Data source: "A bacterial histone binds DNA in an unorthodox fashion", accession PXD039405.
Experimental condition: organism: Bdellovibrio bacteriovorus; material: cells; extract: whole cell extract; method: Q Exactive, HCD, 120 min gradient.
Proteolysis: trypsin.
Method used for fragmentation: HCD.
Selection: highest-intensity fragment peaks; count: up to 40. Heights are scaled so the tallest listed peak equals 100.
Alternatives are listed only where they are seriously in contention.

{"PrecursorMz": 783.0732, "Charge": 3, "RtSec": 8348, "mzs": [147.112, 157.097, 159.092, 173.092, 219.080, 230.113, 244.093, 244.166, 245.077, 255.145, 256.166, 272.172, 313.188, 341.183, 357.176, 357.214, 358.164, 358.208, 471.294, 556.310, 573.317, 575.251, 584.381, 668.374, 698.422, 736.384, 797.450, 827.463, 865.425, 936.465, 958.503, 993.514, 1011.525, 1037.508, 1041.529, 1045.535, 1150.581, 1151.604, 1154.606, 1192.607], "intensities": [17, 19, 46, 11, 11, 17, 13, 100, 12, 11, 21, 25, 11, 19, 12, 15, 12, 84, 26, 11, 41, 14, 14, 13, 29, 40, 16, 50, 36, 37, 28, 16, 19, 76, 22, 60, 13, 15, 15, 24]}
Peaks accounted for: y_2 at 272.172 | y_5 at 573.317 | y_6 at 736.384 | y_7 at 865.425 | y_8 at 936.465 | y_9 at 1037.508 | y_10 at 1150.581 | b_6 at 668.374 | b_11 at 1011.525 | y_2-NH3 at 255.145 | b_11-H2O at 993.514 | int(TGA) at 230.113 | imm(W) at 159.092
Best match: APSWLLGTGAGWITAEYGMLPR - strong, 90%
Modifications: none
Elemental formula: C109H163N27O29S
Precursor mass error: +6.3 ppm
Intensity explained: 36%
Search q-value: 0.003
Protein match: Ribonuclease PH (rph, Q6MJR9)
Location: 47-68
Organism: Bdellovibrio bacteriovorus
Neutral mass: 2346.198 Da
Order not shown by the fragments: A1-L6, G7-G11, G18-L20, P21-R22
Probable co-eluting peptide: GVVTQAQLDELFSMENLLNPK/3 at m/z 782.74, with y_1 at 147.112 | b_2 at 157.097 | y_2 at 244.166 | b_3 at 256.166 | b_4 at 357.214 | y_3 at 358.208 | y_4 at 471.294 | b_6 at 556.310 | y_5 at 584.381 | y_6 at 698.422 | b_8 at 797.450 | y_7 at 827.463 | y_8 at 958.503 | y_9 at 1045.535 | b_11 at 1154.606 | y_10 at 1192.607